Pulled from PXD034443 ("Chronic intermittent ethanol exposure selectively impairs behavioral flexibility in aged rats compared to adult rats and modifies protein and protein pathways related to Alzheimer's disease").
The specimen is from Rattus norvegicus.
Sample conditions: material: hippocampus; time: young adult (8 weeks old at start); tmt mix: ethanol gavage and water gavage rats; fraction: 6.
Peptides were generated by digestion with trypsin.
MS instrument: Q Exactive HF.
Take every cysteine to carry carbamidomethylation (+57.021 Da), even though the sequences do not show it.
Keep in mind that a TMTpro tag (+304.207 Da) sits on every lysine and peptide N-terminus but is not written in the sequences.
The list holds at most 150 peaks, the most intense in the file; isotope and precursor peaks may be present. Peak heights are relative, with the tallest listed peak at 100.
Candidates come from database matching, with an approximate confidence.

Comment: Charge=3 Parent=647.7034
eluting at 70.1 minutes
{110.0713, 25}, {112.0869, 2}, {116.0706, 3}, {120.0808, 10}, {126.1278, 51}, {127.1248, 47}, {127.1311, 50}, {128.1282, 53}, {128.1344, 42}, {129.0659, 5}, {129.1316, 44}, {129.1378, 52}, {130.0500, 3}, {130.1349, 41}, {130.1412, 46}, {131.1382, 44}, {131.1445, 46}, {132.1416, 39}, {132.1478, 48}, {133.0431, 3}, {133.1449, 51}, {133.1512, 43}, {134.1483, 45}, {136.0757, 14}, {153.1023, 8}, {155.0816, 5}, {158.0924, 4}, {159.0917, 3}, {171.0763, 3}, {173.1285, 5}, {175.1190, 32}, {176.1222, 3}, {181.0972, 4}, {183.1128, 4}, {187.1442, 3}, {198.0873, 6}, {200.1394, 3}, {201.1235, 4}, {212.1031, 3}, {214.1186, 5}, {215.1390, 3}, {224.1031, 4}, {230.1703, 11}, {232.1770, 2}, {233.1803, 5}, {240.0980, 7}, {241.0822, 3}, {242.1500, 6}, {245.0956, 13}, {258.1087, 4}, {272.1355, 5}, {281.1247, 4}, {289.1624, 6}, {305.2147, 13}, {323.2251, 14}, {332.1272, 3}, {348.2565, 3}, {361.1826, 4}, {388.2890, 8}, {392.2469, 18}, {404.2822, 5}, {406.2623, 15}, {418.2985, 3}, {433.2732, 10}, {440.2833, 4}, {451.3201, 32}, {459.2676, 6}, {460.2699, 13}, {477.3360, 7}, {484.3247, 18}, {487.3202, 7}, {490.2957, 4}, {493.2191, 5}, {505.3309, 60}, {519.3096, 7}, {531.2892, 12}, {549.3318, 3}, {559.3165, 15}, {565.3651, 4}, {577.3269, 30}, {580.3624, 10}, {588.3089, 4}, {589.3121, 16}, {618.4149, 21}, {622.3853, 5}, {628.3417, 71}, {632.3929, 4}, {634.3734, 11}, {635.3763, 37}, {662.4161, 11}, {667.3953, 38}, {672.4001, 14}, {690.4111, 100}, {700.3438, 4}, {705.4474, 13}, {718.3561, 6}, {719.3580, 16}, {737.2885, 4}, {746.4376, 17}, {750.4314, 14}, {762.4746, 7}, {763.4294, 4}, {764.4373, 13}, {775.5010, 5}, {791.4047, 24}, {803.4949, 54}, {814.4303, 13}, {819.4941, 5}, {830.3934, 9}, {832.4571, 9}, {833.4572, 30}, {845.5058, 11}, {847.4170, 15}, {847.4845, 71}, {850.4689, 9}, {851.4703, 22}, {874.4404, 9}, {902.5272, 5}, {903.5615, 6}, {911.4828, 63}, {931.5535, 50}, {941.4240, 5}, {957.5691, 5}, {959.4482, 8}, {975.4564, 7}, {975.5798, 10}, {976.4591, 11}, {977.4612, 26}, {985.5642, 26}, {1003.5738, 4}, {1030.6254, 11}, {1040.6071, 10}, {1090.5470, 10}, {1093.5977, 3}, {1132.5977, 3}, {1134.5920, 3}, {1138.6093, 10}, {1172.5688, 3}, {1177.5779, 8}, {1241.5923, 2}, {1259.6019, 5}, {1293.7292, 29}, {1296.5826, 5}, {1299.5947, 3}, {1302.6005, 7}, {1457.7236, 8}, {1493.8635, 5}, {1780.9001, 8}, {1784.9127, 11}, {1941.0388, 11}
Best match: QGSLIQVPM(+15.99)SEK (confidence 99%)
Mods: oxidation on M9
Calculated mass: 1940.0898 Da
Mass error: -0.7 ppm
Share of listed intensity explained: 55%
Backbone bonds with an ion: 11 of 11
From protein: Ras-specific guanine nucleotide-releasing factor 1 (Rasgrf1, P28818)
Residues: 460-471
Taxon: Rattus norvegicus
Precursor neutral mass: 1940.088 Da
Order not fixed by the main ion series: none
Interpreted peaks: 126.1278 (reporter), 127.1248 (reporter), 127.1311 (reporter), 128.1282 (reporter), 128.1344 (reporter), 129.1316 (reporter), 129.1378 (reporter), 130.1349 (reporter), 130.1412 (reporter), 131.1382 (reporter), 131.1445 (reporter), 132.1416 (reporter), 132.1478 (reporter), 133.1449 (reporter), 133.1512 (reporter), 134.1483 (reporter), 305.2147 (intact tag), 332.1272 (PM(+15.99)S internal), 433.2732 (b1), 451.3201 (y1), 490.2957 (b2), 549.3318 (a3), 559.3165 (b3-H2O), 577.3269 (b3), 580.3624 (y2), 662.4161 (a4), 667.3953 (y3), 672.4001 (b4-H2O), 690.4111 (b4), 750.4314 (y4-CH4SO), 775.5010 (a5), 803.4949 (b5), 814.4303 (y4), 847.4845 (y5-CH4SO), 903.5615 (a6), 911.4828 (y5), 931.5535 (b6), 1030.6254 (b7), 1138.6093 (y7)